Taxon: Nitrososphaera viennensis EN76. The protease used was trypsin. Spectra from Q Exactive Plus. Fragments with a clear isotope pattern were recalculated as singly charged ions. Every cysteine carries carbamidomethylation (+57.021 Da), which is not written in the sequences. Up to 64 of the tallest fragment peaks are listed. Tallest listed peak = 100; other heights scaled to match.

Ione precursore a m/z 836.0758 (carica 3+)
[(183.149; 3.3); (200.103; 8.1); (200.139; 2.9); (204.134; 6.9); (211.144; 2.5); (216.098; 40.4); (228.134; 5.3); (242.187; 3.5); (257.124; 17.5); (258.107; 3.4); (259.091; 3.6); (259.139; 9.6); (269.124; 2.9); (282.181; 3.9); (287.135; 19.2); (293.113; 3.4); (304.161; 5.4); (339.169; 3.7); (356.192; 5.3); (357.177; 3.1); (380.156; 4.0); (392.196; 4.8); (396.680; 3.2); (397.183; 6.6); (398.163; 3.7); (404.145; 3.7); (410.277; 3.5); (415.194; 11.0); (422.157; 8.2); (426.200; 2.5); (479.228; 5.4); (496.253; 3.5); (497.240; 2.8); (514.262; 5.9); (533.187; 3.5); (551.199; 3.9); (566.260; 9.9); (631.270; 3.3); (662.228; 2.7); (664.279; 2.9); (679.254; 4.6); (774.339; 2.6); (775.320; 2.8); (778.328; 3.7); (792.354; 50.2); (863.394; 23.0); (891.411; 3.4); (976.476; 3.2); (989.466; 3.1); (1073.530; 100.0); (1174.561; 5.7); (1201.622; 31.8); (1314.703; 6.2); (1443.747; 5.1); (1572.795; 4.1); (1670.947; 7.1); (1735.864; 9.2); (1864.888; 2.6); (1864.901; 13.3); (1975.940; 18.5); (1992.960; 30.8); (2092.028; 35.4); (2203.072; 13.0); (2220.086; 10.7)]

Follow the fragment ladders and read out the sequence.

A neutral mass of 2505.206 Da follows from the precursor at m/z 836.0758 with charge 3+.

For the y series, read from the C-terminus and start from water plus a proton (19.018):
y2 204.134: +185.116 = a gap, perhaps G + K
y4 392.196: +188.062 = a gap, perhaps G + M, or S + T
y5 479.228: +87.032 = S
y6 566.260: +87.032 = S
y8 792.354: +226.094 = a gap, perhaps E + P
y9 863.394: +71.040 = A
y10 976.476: +113.082 = L/I
y11 1073.530: +97.054 = P
y12 1201.622: +128.092 = K
y13 1314.703: +113.081 = L/I
y14 1443.747: +129.044 = E
y15 1572.795: +129.048 = E
y16 1735.864: +163.069 = Y
y17 1864.901: +129.037 = E
y18 1992.960: +128.059 = Q
y19 2092.028: +99.068 = V
y20 2220.086: +128.058 = Q
Step from the last y ion to MH+: 286.13 = a gap (residues unknown)

Reading the b ions from the N-terminus, with a proton (1.007) as the start:
b? 216.098: +215.091 = a gap, perhaps N + T, or Q + S
b? 287.135: +71.037 = A
b? 415.194: +128.059 = Q
b? 514.262: +99.068 = V

What the steps support is {215.091}AQVQEYEELKPLA{226.094}SS{188.062}{185.116}; they leave the rest open. I and L are not distinguished.

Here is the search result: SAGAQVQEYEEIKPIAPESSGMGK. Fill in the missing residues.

215.091: SAG, 215.091 by calculation
226.094: PE, 226.095 by calculation
188.062: GM, 188.062 by calculation
185.116: GK, 185.116 by calculation
The peptide's calculated mass is 2505.206 Da.

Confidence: almost certain, 99%
Identified fragments: y2 at 204.134, y4 at 392.196, y5 at 479.228, y6 at 566.260, y8 at 792.354, y8^2 at 396.680, y9 at 863.394, y10 at 976.476, y11 at 1073.530, y12 at 1201.622, y13 at 1314.703, y14 at 1443.747, y15 at 1572.795, y16 at 1735.864, y17 at 1864.901, y18 at 1992.960, y19 at 2092.028, y20 at 2220.086, b3 at 216.098, b4 at 287.135, b5 at 415.194, b6 at 514.262, y8-H2O at 774.339, y18-NH3 at 1975.940, y20-NH3 at 2203.072, b4-H2O at 269.124, b5-H2O at 397.183, b5-NH3 at 398.163, b6-H2O at 496.253, b6-NH3 at 497.240, a4 at 259.139, int. PI-CO at 183.149, int. AQ at 200.103, int. QV-CO at 200.139, int. PI at 211.144, int. QV at 228.134, int. IK at 242.187, int. GAQ at 257.124, int. QE at 258.107, int. EE at 259.091, int. PIA at 282.181, int. EY at 293.113, int. VQE-H2O at 339.169, int. QVQ at 356.192, int. VQE at 357.177, int. EYE-H2O at 404.145, int. KPIA at 410.277, int. EYE at 422.157, int. EYEE at 551.199